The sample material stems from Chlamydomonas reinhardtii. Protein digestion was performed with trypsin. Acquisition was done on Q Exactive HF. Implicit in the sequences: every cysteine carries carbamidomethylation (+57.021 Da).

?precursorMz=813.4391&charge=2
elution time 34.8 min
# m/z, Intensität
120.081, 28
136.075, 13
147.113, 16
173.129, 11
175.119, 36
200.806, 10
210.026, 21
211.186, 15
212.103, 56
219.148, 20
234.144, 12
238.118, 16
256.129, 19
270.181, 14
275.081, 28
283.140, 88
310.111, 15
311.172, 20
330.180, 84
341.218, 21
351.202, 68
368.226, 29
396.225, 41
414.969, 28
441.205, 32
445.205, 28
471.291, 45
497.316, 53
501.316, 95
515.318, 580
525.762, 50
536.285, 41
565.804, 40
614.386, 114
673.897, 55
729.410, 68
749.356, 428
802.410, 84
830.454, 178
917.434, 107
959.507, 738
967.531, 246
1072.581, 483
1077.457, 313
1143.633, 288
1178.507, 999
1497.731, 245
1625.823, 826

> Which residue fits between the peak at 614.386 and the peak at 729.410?
The step is 115.024; aspartate (D) has residue mass 115.027 and matches it.

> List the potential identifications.
IGTPNAIETDVPGTIK
Certainty: high

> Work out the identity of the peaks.
147.11: y1, 238.12: internal-GTP-H2O, 256.13: internal-GTP, 283.14: internal-PNA, 351.20: b4-H2O, 396.23: internal-PNAI, 497.32: y5-H2O, 515.32: y5, 536.29: b6-H2O, 614.39: y6, 729.41: y7, 830.45: y8, 959.51: y9, 1072.58: y10, 1143.63: y11

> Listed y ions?
y1, y5, y6, y7, y8, y9, y10 and y11.

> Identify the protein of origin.
DNA-directed RNA polymerase subunit beta' N-terminal section (rpoC1A, Q8HUG9), residues 106 to 121 (shared; other genes: 1).

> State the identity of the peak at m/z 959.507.
What appears at m/z 959.507 is y9, namely the last 9 residues (ETDVPGTIK), charge 1+.